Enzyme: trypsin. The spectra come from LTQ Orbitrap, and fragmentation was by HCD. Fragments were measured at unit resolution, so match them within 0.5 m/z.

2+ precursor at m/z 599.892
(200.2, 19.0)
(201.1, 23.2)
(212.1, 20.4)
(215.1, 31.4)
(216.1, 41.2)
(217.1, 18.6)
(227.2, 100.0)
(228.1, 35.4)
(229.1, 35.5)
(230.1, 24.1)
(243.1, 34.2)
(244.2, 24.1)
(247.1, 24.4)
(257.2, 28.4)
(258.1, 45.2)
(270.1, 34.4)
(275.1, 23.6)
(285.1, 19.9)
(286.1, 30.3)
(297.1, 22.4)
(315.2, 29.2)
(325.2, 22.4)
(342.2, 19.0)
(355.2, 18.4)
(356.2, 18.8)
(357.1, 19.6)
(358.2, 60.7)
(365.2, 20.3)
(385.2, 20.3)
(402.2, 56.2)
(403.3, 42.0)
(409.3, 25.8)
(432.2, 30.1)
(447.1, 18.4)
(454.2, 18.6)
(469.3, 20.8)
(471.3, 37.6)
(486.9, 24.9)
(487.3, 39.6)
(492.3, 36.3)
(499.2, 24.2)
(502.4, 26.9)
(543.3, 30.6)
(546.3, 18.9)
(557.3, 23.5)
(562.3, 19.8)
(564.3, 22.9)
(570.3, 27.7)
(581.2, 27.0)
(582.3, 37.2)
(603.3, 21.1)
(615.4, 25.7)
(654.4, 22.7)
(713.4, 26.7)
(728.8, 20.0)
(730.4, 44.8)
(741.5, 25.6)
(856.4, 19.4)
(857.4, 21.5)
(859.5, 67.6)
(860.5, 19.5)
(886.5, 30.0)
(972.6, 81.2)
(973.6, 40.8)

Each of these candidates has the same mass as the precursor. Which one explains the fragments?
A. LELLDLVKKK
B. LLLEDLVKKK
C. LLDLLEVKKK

B
Counting the matched b and y ions gives 9 for A, 11 for B and 9 for C.

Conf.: 0.99
What each peak is:
y2	275.1
y4	502.4
y5	615.4
y6	730.4
y7	859.5
y8	972.6
y8^2	487.3
y9^2	543.3
b2	227.2
b4	469.3
y2-H2O	257.2
y6-NH3	713.4
y7 isotope	860.5
y8 isotope	973.6